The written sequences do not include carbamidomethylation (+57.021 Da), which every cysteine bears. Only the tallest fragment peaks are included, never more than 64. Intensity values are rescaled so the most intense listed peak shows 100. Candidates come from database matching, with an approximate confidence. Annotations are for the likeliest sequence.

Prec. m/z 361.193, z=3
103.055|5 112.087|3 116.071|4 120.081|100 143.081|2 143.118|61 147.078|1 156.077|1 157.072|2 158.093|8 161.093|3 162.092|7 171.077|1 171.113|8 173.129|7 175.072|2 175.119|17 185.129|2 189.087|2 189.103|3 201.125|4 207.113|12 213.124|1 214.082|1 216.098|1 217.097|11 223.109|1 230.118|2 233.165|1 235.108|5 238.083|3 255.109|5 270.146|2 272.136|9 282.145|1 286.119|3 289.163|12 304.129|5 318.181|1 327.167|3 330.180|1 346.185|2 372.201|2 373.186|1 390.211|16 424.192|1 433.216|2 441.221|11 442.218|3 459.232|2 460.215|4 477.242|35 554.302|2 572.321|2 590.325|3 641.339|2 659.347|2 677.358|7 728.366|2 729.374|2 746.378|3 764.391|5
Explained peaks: immonium R-NH3 112.09; immonium F 120.08; a2 143.12; internal-SS-CO 147.08; y1-NH3 158.09; internal-ST-CO 161.09; internal-ST-H2O 171.08; b2 171.11; internal-SL-CO 173.13; internal-SS 175.07; y1 175.12; internal-ST 189.09; internal-SL 201.13; internal-FS-CO 207.11; internal-TN 216.10; internal-FS-H2O 217.10; y4-H2O^2+ 230.12; internal-FS 235.11; y2-NH3 272.14; y2 289.16; b3 318.18; y6-H2O^2+ 330.18; y3-H2O 372.20; y3-NH3 373.19; y3 390.21; y4-H2O 459.23; y4-NH3 460.22; y4 477.24; y5-H2O 572.32; y5 590.33; y6-H2O 659.35; y6 677.36; y7-H2O 746.38; y7 764.39
Likeliest peptide: GLFSSLSTNR, probability 99%
Molecular formula: C46H76N14O16
Backbone bonds with an ion: 8 of 9
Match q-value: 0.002
From protein: NACHT, LRR and PYD domains-containing protein 3 (Nlrp3, Q8R4B8)
Observed mass: 1080.557 Da

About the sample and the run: The sample material stems from Mus musculus. The proteins were cleaved with trypsin. These are HCD spectra acquired on Q Exactive HF.